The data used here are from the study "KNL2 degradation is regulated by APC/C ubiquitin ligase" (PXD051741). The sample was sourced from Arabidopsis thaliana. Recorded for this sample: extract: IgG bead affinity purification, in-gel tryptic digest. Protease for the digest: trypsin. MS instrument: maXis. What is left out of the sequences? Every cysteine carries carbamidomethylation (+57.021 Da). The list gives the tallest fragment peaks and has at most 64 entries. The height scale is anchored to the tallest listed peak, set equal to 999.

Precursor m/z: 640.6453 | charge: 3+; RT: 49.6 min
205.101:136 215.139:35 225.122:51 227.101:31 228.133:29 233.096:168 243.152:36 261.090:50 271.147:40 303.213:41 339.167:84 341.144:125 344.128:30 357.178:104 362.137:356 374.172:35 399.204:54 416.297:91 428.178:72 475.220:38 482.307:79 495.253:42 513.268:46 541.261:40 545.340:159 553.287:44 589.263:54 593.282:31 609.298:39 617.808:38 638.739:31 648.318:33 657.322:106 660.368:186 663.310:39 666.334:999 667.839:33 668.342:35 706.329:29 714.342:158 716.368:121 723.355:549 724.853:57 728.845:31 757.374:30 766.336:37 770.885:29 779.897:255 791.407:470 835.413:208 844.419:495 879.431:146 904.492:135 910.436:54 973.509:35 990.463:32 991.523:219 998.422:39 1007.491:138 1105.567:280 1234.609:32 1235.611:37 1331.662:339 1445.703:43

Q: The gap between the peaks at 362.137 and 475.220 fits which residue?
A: Difference 113.083, in line with leucine or isoleucine (L/I) (residue mass 113.084).

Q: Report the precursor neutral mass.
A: 1918.914 Da, where the mass equals 3 times (m/z − 1.00728).

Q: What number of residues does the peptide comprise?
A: 16 residues.

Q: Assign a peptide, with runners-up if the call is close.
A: TMEINPENSIMDELRK
Confidence: near certain
Other candidates: nothing close

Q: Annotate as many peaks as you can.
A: 205.10 a2; 227.10 PE internal; 228.13 IN internal; 233.10 b2; 261.09 ME internal; 303.21 y2; 339.17 EIN-H2O internal; 341.14 NPE internal; 344.13 b3-H2O; 357.18 EIN internal; 362.14 b3; 374.17 MEI internal; 416.30 y3; 428.18 PENS internal; 475.22 b4; 541.26 PENSI internal; 545.34 y4; 553.29 y9++; 589.26 b5; 609.30 y10-NH3++; 617.81 y10++; 657.32 y11-H2O++; 660.37 y5; 666.33 y11++; 723.36 y12++; 770.89 y13-H2O++; 779.90 y13++; 791.41 y6; 835.41 y14-H2O++; 844.42 y14++; 904.49 y7; 973.51 y8-H2O; 991.52 y8; 998.42 b9-H2O; 1105.57 y9; 1234.61 y10; 1235.61 y10 M+1; 1331.66 y11; 1445.70 y12

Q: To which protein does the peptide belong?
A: Heat shock protein 90-2 (HSP90-2, P55737), residues 604 to 619 (shared; other genes: 11).

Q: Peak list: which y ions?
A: y2, y3, y4, y5, y6, y7, y8, y9, y10, y11, y12, y13 and y14.

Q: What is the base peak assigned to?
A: m/z 666.334 is due to y11++, that is, the last 11 residues (PENSIMDELRK), charge 2+.

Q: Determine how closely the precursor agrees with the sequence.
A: The m/z calculates to 640.6449, so the error is +0.6 ppm.